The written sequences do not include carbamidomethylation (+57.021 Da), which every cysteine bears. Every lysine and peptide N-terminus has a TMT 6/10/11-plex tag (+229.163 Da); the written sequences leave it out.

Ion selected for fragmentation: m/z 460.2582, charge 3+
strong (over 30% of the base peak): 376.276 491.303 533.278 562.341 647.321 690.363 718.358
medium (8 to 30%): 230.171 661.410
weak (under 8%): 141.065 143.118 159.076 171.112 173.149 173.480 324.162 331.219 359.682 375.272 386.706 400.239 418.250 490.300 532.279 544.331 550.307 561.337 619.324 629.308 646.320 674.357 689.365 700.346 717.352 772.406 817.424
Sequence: TSDNAVADK
How sure: 99%
Other candidates: none found
PTMs: only the fixed ones; Molecular formula: C52[13C]8H101N13[15N]2O21; Theoretical neutral mass: 1377.7506 Da; Precursor mass error: +1.6 ppm; Intensity explained: 93%; Bonds covered: 8 of 8; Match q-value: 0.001; Protein match: Flagellar associated protein (CHLRE_02g081050v5, A0A2K3E0J7); Measured neutral mass: 1377.753 Da; Order not fixed by the main ion series: none
Peak identities: 376.276 y1+, 491.303 y2+, 562.341 y3+, 661.410 y4+, 331.219 b1+, 418.250 b2+, 533.278 b3+, 647.321 b4+, 718.358 b5+, 817.424 b6+, 544.331 y3-H2O+, 400.239 b2-H2O+, 629.308 b4-H2O+, 700.346 b5-H2O+, 619.324 a4+, 690.363 a5+, 143.118 int. AV-CO, 171.112 int. AV, 230.171 whole tag

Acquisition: Sampled organism(s): Chlamydomonas reinhardtii. Sample conditions: material: extracellular vesicles from culture medium. Cleavage enzyme: trypsin. The fragmentation method was HCD, and the measurements were made on Orbitrap Fusion.